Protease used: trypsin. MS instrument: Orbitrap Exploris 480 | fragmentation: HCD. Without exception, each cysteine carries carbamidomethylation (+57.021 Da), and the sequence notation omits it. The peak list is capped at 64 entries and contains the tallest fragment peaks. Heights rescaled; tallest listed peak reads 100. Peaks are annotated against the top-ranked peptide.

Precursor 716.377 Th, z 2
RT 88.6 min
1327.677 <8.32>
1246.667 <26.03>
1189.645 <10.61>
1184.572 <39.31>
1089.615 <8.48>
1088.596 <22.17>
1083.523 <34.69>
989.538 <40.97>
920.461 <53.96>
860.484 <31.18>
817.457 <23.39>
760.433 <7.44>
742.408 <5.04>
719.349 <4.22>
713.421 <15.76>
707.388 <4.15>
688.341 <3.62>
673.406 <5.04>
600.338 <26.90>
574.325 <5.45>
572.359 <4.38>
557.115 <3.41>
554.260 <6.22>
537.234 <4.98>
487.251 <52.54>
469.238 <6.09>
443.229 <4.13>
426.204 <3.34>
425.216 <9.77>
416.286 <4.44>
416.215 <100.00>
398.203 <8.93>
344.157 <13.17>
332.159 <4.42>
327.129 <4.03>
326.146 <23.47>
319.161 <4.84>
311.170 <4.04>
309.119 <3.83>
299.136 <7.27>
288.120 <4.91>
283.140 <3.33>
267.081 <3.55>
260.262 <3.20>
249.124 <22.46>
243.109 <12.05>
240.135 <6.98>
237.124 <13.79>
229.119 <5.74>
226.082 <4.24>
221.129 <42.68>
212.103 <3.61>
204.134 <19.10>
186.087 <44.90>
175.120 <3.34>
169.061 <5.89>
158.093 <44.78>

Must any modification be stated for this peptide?
No modification to report.

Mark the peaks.
158.093 is a2; 169.061 is b2-NH3; 186.087 is b2; 204.134 is y2; 226.082 is b3-NH3; 229.119 is int. VE; 243.109 is b3; 319.161 is y3; 326.146 is b4-H2O; 327.129 is b4-NH3; 344.157 is b4; 398.203 is y4-H2O; 416.215 is y4; 425.216 is b5-H2O; 426.204 is b5-NH3; 443.229 is b5; 469.238 is y5-H2O; 487.251 is y5; 554.260 is b6-H2O; 600.338 is y6; 713.421 is y7; 860.484 is y8; 989.538 is y9; 1088.596 is y10; 1189.645 is y11; 1246.667 is y12

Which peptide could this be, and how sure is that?
NAGTVEFLLAPDGK (99%)

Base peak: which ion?
m/z 416.215 is labelled y4, which refers to the last 4 residues (PDGK), charge 1+.

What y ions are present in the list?
y2, y3, y4, y5, y6, y7, y8, y9, y10, y11 and y12.

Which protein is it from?
Pyruvate carboxylase (RvY_02023-1, A0A1D1UM40, Ramazzottius varieornatus), residues 325 to 338 (other genes whose proteins hold it: 1).